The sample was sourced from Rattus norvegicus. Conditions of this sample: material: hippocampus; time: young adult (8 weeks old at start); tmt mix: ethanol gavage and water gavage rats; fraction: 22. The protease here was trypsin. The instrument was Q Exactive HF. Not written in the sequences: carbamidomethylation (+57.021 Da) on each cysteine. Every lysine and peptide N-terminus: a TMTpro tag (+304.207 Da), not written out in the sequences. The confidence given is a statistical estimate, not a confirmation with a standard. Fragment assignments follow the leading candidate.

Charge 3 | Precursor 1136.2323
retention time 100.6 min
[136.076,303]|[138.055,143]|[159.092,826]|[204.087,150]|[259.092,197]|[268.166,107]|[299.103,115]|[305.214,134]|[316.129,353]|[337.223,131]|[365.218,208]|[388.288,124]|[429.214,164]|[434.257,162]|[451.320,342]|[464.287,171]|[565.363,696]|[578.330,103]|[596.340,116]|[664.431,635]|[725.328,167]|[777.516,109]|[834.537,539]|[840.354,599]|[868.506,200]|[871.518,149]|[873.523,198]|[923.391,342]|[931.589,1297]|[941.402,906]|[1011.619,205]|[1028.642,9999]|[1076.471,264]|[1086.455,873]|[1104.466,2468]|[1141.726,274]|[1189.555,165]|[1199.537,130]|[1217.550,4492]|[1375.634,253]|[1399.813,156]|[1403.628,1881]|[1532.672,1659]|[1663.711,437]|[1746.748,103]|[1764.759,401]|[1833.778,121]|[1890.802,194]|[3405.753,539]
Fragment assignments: {"imm. Y": 136.076, "imm. W": 159.092, "internal-EE": 259.092, "internal-PGI": 268.166, "tag ion": 305.214, "internal-WE": 316.129, "internal-IPPG": 365.218, "internal-LWE": 429.214, "b1": 434.257, "y1": 451.320, "internal-PPGIV": 464.287, "y2": 565.363, "internal-PPGIVN": 578.330, "y3": 664.431, "b3": 725.328, "y4": 777.516, "y5": 834.537, "b4": 840.354, "b5-H2O": 923.391, "y6": 931.589, "b5": 941.402, "y7-NH3": 1011.619, "y7": 1028.642, "a6": 1076.471, "b6-H2O": 1086.455, "b6": 1104.466, "y8": 1141.726, "a7": 1189.555, "b7-H2O": 1199.537, "b7": 1217.550, "a8": 1375.634, "y10": 1399.813, "b8": 1403.628, "b9": 1532.672, "b10": 1663.711, "b11-H2O": 1746.748, "b11": 1764.759, "b12-H2O": 1833.778, "b13-H2O": 1890.802}
Top candidate: ECMDTYLWEMTSGVEEIPPGIVNK [near certain]
Modified residues: only the fixed ones; Calculated mass: 3405.6792 Da; Precursor mass error: -1.2 ppm; Cleavages seen: 19 of 23; Species: Rattus norvegicus; Neutral mass: 3405.675 Da; Order not shown by the fragments: C2-M3, S12-V14